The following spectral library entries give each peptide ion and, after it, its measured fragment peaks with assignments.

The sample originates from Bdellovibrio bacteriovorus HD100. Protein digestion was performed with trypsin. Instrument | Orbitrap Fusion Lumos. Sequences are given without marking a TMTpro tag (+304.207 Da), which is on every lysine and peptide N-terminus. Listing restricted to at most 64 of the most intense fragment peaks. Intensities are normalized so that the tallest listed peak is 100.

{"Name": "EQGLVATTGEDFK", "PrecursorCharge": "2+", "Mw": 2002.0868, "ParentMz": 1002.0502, "mz": [226.822, 226.834, 230.171, 243.394, 258.304, 305.215, 434.258, 451.321, 489.332, 562.316, 598.389, 619.342, 681.214, 685.944, 704.428, 732.421, 745.389, 831.493, 899.484, 902.527, 1004.580, 1101.579, 1172.605, 1173.615, 1271.672, 1318.092, 1405.694, 1406.714, 1569.859, 1620.608, 1842.939, 1847.976, 2065.366], "intensity": [100, 8, 12, 9, 7, 8, 30, 18, 7, 11, 32, 15, 7, 7, 19, 38, 11, 23, 14, 26, 8, 16, 17, 21, 8, 8, 8, 12, 7, 8, 33, 18, 9], "annotation": ["", "", "", "", "", "tag ion", "b1", "y1", "", "b2", "y2", "b3", "", "", "a4", "b4", "", "b5", "y5", "b6", "", "y7", "y8", "y8 isotope", "y9", "", "b11", "", "y12", "", "", "", ""]}
Assignment confidence: almost certain